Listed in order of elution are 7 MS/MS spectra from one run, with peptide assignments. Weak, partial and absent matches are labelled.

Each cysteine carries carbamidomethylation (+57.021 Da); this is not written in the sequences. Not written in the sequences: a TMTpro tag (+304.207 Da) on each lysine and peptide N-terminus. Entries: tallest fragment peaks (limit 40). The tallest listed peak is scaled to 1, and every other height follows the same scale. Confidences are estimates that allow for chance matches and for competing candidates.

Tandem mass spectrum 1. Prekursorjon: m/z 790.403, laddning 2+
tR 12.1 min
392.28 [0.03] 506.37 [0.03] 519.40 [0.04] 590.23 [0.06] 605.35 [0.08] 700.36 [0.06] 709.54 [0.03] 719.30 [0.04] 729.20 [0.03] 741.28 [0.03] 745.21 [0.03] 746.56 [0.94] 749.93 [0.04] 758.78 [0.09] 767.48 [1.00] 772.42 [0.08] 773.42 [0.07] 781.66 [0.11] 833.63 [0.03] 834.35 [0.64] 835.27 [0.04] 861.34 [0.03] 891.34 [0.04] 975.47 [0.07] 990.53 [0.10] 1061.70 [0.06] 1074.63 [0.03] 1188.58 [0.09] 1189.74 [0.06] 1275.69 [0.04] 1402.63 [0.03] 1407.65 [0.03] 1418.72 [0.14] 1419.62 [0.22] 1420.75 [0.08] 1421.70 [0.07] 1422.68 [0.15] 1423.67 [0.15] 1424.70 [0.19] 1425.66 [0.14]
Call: SNVNDGVAQS(fo)TR
Confidence: tentative
Next best: SNVNDGVAQST(fo)R [tentative]
The fragments leave the site open.
Annotated peaks for the first candidate:
392.28 [0.03](b1) 506.37 [0.03](b2) 519.40 [0.04](y4) 590.23 [0.06](y5) 605.35 [0.08](b3) 700.36 [0.06](unknown) 709.54 [0.03](unknown) 719.30 [0.04](b4) 729.20 [0.03](unknown) 741.28 [0.03](unknown) 745.21 [0.03](unknown) 746.56 [0.94](y7) 749.93 [0.04](unknown) 758.78 [0.09](unknown) 767.48 [1.00](unknown) 772.42 [0.08](unknown) 773.42 [0.07](unknown) 781.66 [0.11](parent-H2O++) 833.63 [0.03](unknown) 834.35 [0.64](b5) 835.27 [0.04](b5 isotope) 861.34 [0.03](y8) 891.34 [0.04](b6) 975.47 [0.07](y9) 990.53 [0.10](b7) 1061.70 [0.06](b8) 1074.63 [0.03](y10) 1188.58 [0.09](y11) 1189.74 [0.06](unknown) 1275.69 [0.04](unknown) 1402.63 [0.03](unknown) 1407.65 [0.03](unknown) 1418.72 [0.14](unknown) 1419.62 [0.22](unknown) 1420.75 [0.08](unknown) 1421.70 [0.07](unknown) 1422.68 [0.15](unknown) 1423.67 [0.15](unknown) 1424.70 [0.19](unknown) 1425.66 [0.14](unknown)

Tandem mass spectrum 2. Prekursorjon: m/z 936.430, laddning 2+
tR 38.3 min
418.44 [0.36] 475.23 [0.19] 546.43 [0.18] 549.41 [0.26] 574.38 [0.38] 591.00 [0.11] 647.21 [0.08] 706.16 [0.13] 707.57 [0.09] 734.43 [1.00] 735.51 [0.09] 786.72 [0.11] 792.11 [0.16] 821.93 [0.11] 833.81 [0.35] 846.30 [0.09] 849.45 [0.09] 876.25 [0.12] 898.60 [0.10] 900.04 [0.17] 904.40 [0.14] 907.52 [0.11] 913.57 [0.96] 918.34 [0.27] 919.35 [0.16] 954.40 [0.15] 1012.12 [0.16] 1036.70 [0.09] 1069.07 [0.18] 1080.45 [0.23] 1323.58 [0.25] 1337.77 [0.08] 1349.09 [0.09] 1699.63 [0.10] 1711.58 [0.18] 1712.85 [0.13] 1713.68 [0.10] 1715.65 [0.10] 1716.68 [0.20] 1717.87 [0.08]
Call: EDNEGVYNGS(fo)WGGR
Confidence: tentative
Annotated peaks:
418.44 [0.36](unknown) 475.23 [0.19](y4) 546.43 [0.18](unknown) 549.41 [0.26](b2) 574.38 [0.38](unknown) 591.00 [0.11](unknown) 647.21 [0.08](y6) 706.16 [0.13](unknown) 707.57 [0.09](unknown) 734.43 [1.00](unknown) 735.51 [0.09](unknown) 786.72 [0.11](unknown) 792.11 [0.16](unknown) 821.93 [0.11](unknown) 833.81 [0.35](unknown) 846.30 [0.09](unknown) 849.45 [0.09](b5) 876.25 [0.12](unknown) 898.60 [0.10](unknown) 900.04 [0.17](unknown) 904.40 [0.14](unknown) 907.52 [0.11](unknown) 913.57 [0.96](unknown) 918.34 [0.27](unknown) 919.35 [0.16](unknown) 954.40 [0.15](unknown) 1012.12 [0.16](unknown) 1036.70 [0.09](unknown) 1069.07 [0.18](unknown) 1080.45 [0.23](y10) 1323.58 [0.25](y12) 1337.77 [0.08](unknown) 1349.09 [0.09](unknown) 1699.63 [0.10](unknown) 1711.58 [0.18](unknown) 1712.85 [0.13](unknown) 1713.68 [0.10](unknown) 1715.65 [0.10](unknown) 1716.68 [0.20](unknown) 1717.87 [0.08](unknown)

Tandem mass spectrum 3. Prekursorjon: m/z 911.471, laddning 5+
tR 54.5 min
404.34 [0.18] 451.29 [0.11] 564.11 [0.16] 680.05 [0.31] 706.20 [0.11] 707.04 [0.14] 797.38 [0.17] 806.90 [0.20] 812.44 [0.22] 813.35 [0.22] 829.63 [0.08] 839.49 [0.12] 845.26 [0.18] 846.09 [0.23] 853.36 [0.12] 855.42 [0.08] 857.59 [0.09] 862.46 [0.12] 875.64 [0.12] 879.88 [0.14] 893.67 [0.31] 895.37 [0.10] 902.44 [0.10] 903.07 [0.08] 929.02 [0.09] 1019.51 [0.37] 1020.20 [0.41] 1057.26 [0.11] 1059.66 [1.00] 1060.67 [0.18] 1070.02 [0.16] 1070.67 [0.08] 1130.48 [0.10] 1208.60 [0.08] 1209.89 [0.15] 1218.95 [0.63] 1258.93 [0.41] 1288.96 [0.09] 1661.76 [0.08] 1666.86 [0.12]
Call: VPQESKDPAEGN(deam)GAQPEATPGDGDKPEETQEK
Confidence: leaning
Next best: VPQESKDPAEGNGAQ(deam)PEATPGDGDKPEETQEK [doubtful]
The fragments leave the site open.
Annotated peaks for the first candidate:
404.34 [0.18](b1) 451.29 [0.11](y1) 564.11 [0.16](unknown) 680.05 [0.31](unknown) 706.20 [0.11](unknown) 707.04 [0.14](unknown) 797.38 [0.17](unknown) 806.90 [0.20](unknown) 812.44 [0.22](unknown) 813.35 [0.22](unknown) 829.63 [0.08](unknown) 839.49 [0.12](unknown) 845.26 [0.18](b5 or b10++) 846.09 [0.23](unknown) 853.36 [0.12](unknown) 855.42 [0.08](unknown) 857.59 [0.09](unknown) 862.46 [0.12](unknown) 875.64 [0.12](unknown) 879.88 [0.14](unknown) 893.67 [0.31](unknown) 895.37 [0.10](unknown) 902.44 [0.10](unknown) 903.07 [0.08](unknown) 929.02 [0.09](unknown) 1019.51 [0.37](y13++) 1020.20 [0.41](unknown) 1057.26 [0.11](unknown) 1059.66 [1.00](b15++) 1060.67 [0.18](unknown) 1070.02 [0.16](y14++) 1070.67 [0.08](unknown) 1130.48 [0.10](unknown) 1208.60 [0.08](b18++) 1209.89 [0.15](y17-H2O++) 1218.95 [0.63](y17++) 1258.93 [0.41](b19++) 1288.96 [0.09](unknown) 1661.76 [0.08](a10) 1666.86 [0.12](unknown)

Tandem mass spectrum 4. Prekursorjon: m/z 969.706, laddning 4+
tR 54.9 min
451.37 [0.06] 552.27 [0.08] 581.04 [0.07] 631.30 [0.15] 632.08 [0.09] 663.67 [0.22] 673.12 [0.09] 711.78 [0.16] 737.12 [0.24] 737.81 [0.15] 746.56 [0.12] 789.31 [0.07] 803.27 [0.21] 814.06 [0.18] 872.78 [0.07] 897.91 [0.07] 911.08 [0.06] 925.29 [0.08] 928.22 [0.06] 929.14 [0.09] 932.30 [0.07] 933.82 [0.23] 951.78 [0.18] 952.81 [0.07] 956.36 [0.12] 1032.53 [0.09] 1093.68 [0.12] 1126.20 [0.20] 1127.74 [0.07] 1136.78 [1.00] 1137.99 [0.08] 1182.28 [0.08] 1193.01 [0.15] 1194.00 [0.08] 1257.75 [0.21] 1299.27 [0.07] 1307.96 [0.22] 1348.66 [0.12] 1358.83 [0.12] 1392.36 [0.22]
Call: QADVADQQTTELPAENGETENQSPASEEEK + a sodium ion in place of a proton (+21.982 Da) (site open)
Confidence: tentative
Annotated peaks:
451.37 [0.06](y1) 552.27 [0.08](unknown) 581.04 [0.07](b8++) 631.30 [0.15](b9++) 632.08 [0.09](unknown) 663.67 [0.22](unknown) 673.12 [0.09](unknown) 711.78 [0.16](y10++) 737.12 [0.24](unknown) 737.81 [0.15](unknown) 746.56 [0.12](b11++) 789.31 [0.07](b5) 803.27 [0.21](unknown) 814.06 [0.18](unknown) 872.78 [0.07](unknown) 897.91 [0.07](unknown) 911.08 [0.06](unknown) 925.29 [0.08](y5) 928.22 [0.06](unknown) 929.14 [0.09](unknown) 932.30 [0.07](unknown) 933.82 [0.23](unknown) 951.78 [0.18](b15++) 952.81 [0.07](unknown) 956.36 [0.12](unknown) 1032.53 [0.09](b7) 1093.68 [0.12](y7) 1126.20 [0.20](unknown) 1127.74 [0.07](y18-H2O++) 1136.78 [1.00](y18++) 1137.99 [0.08](unknown) 1182.28 [0.08](unknown) 1193.01 [0.15](y19++) 1194.00 [0.08](unknown) 1257.75 [0.21](y20++) 1299.27 [0.07](y21-H2O++) 1307.96 [0.22](y21++) 1348.66 [0.12](b22++) 1358.83 [0.12](y22++) 1392.36 [0.22](b23++)

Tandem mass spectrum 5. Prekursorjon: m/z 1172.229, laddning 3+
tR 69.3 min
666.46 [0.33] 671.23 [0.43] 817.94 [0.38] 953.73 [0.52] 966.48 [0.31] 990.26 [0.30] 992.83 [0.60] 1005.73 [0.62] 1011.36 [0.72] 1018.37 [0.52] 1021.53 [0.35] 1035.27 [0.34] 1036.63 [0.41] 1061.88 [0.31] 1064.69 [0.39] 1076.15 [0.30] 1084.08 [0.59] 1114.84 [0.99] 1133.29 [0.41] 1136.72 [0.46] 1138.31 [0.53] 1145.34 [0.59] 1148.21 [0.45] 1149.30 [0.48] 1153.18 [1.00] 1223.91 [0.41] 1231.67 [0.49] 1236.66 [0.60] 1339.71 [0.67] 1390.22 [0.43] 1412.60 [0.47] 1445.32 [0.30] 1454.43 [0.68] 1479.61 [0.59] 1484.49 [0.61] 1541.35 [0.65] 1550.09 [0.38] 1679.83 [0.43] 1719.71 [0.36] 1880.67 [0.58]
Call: ELAEATDTQTDGTGADTSDASSVSLDVRPGSR isolated at M+1
Confidence: tentative
Annotated peaks:
666.46 [0.33](unknown) 671.23 [0.43](y6) 817.94 [0.38](unknown) 953.73 [0.52](unknown) 966.48 [0.31](unknown) 990.26 [0.30](unknown) 992.83 [0.60](unknown) 1005.73 [0.62](unknown) 1011.36 [0.72](unknown) 1018.37 [0.52](y21++) 1021.53 [0.35](unknown) 1035.27 [0.34](b18++) 1036.63 [0.41](unknown) 1061.88 [0.31](unknown) 1064.69 [0.39](unknown) 1076.15 [0.30](unknown) 1084.08 [0.59](unknown) 1114.84 [0.99](unknown) 1133.29 [0.41](unknown) 1136.72 [0.46](unknown) 1138.31 [0.53](unknown) 1145.34 [0.59](unknown) 1148.21 [0.45](unknown) 1149.30 [0.48](unknown) 1153.18 [1.00](unknown) 1223.91 [0.41](unknown) 1231.67 [0.49](unknown) 1236.66 [0.60](unknown) 1339.71 [0.67](unknown) 1390.22 [0.43](unknown) 1412.60 [0.47](unknown) 1445.32 [0.30](y14) 1454.43 [0.68](unknown) 1479.61 [0.59](b11) 1484.49 [0.61](y30++) 1541.35 [0.65](unknown) 1550.09 [0.38](b28++) 1679.83 [0.43](unknown) 1719.71 [0.36](unknown) 1880.67 [0.58](b16)

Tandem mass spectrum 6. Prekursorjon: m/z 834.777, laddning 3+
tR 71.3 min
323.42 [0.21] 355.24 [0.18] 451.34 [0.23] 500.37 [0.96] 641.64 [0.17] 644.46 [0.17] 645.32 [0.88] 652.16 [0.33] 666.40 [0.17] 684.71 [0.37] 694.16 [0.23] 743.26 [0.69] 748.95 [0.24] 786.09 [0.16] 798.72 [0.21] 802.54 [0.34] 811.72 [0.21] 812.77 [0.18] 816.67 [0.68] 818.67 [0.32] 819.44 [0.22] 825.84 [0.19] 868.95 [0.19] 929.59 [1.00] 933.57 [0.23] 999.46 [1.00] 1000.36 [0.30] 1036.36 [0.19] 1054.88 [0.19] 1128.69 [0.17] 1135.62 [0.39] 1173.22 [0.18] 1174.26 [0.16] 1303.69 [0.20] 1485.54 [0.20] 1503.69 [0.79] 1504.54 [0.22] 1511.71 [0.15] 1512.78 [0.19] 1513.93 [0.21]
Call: SAT(ph)PPPAEPASLPQEPPK
Confidence: doubtful
Next best: S(ph)ATPPPAEPASLPQEPPK [doubtful]
The fragments leave the site open.
Annotated peaks for the first candidate:
323.42 [0.21](y3++) 355.24 [0.18](unknown) 451.34 [0.23](y1) 500.37 [0.96](y6++) 641.64 [0.17](unknown) 644.46 [0.17](b3) 645.32 [0.88](y3) 652.16 [0.33](b10++) 666.40 [0.17](unknown) 684.71 [0.37](y10++) 694.16 [0.23](unknown) 743.26 [0.69](b12-H2O++) 748.95 [0.24](y11++) 786.09 [0.16](unknown) 798.72 [0.21](unknown) 802.54 [0.34](parent-H3PO4+++) 811.72 [0.21](unknown) 812.77 [0.18](unknown) 816.67 [0.68](unknown) 818.67 [0.32](unknown) 819.44 [0.22](unknown) 825.84 [0.19](unknown) 868.95 [0.19](unknown) 929.59 [1.00](b15++) 933.57 [0.23](unknown) 999.46 [1.00](y6) 1000.36 [0.30](y6 isotope) 1036.36 [0.19](unknown) 1054.88 [0.19](unknown) 1128.69 [0.17](unknown) 1135.62 [0.39](b8) 1173.22 [0.18](unknown) 1174.26 [0.16](unknown) 1303.69 [0.20](b10) 1485.54 [0.20](unknown) 1503.69 [0.79](b12) 1504.54 [0.22](b12 isotope) 1511.71 [0.15](unknown) 1512.78 [0.19](unknown) 1513.93 [0.21](unknown)

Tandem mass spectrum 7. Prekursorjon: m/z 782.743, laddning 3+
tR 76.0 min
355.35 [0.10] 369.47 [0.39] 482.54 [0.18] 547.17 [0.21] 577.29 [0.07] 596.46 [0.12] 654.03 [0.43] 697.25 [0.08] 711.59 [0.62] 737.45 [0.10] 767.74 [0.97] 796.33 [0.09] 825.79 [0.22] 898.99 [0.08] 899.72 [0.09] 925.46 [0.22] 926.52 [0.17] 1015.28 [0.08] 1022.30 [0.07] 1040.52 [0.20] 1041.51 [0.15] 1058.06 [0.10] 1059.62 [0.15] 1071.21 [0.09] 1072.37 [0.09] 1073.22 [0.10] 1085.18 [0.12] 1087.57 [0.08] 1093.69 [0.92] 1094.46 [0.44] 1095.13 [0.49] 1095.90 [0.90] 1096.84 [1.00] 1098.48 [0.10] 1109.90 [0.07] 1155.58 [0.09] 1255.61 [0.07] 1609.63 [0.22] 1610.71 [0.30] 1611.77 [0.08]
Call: KPEEVDDEVFYS(fo)PR
Confidence: fairly confident
Cleavages seen: 9 of 13
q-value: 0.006
Order not shown by the fragments: P2-E3, Y11-R14
Annotated peaks:
355.35 [0.10](unknown) 369.47 [0.39](b1++) 482.54 [0.18](b3++) 547.17 [0.21](b4++) 577.29 [0.07](unknown) 596.46 [0.12](b5++) 654.03 [0.43](b6++) 697.25 [0.08](y5) 711.59 [0.62](b7++) 737.45 [0.10](b1) 767.74 [0.97](unknown) 796.33 [0.09](y6) 825.79 [0.22](b9++) 898.99 [0.08](b10++) 899.72 [0.09](unknown) 925.46 [0.22](y7) 926.52 [0.17](y7 isotope) 1015.28 [0.08](unknown) 1022.30 [0.07](y8-H2O) 1040.52 [0.20](y8) 1041.51 [0.15](y8 isotope) 1058.06 [0.10](unknown) 1059.62 [0.15](unknown) 1071.21 [0.09](unknown) 1072.37 [0.09](unknown) 1073.22 [0.10](unknown) 1085.18 [0.12](unknown) 1087.57 [0.08](unknown) 1093.69 [0.92](unknown) 1094.46 [0.44](unknown) 1095.13 [0.49](unknown) 1095.90 [0.90](unknown) 1096.84 [1.00](unknown) 1098.48 [0.10](unknown) 1109.90 [0.07](unknown) 1155.58 [0.09](y9) 1255.61 [0.07](unknown) 1609.63 [0.22](y13) 1610.71 [0.30](unknown) 1611.77 [0.08](unknown)

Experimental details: Material from Mus musculus was analysed. Sample details: material: liver; mixed channels: liver from 8 mouse strains (129S1/SvImJ, A/J, C57BL/6J, CAST/EiJ, NOD/ShiLtJ, NZO/HlLtJ, PWK/PhJ, WSB/EiJ). Peptides were produced with trypsin as the protease. Setup: Orbitrap Eclipse, CID. Low-resolution MS/MS; allow 0.5 m/z on fragment masses.